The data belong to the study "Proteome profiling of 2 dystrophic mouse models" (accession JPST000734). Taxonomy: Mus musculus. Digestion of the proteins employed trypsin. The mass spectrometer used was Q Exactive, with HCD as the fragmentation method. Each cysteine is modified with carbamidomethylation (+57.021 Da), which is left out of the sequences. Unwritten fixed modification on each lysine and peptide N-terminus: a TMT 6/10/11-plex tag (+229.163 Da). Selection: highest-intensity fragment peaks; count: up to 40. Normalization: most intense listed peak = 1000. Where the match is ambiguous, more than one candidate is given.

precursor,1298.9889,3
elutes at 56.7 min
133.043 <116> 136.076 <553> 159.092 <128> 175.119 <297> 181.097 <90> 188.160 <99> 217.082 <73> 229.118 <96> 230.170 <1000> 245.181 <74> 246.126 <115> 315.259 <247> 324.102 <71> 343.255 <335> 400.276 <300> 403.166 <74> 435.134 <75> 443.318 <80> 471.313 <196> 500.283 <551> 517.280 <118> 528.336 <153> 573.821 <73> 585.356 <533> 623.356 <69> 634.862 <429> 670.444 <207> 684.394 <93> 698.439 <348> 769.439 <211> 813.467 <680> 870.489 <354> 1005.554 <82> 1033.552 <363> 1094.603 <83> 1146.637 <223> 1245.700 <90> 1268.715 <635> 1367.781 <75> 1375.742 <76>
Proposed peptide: IGAGGIDGYLVEYCLEGSEEWVPANKEPVER (confidence 99%)
PTMs: only the fixed ones
Molecular formula: C168[13C]8H270N40[15N]2O55S
Monoisotopic mass: 3893.9552 Da
Mass error: -2.6 ppm
Cleavages seen: 15 of 30
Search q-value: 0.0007
Protein: Myosin-binding protein C, fast-type (Mybpc2, Q5XKE0)
Protein positions: 758-788
Observed mass: 3893.945 Da
Residues the ladder does not order: E12-W21, P23-E27, P28-E30
Explained peaks: 133.043 -> imm. C(cam), 136.076 -> imm. Y, 159.092 -> imm. W, 175.119 -> y1, 217.082 -> int SE, 229.118 -> int ID, 230.170 -> whole tag, 315.259 -> a1, 324.102 -> int YC, 343.255 -> b1, 400.276 -> b2, 403.166 -> int CLE, 443.318 -> a3, 471.313 -> b3, 500.283 -> y4, 528.336 -> b4, 585.356 -> b5, 634.862 -> y9^2+, 670.444 -> a6, 684.394 -> y10^2+, 698.439 -> b6, 769.439 -> int PANKE, 813.467 -> b7, 870.489 -> b8, 1005.554 -> a9, 1033.552 -> b9, 1146.637 -> b10, 1245.700 -> b11, 1268.715 -> y9, 1367.781 -> y10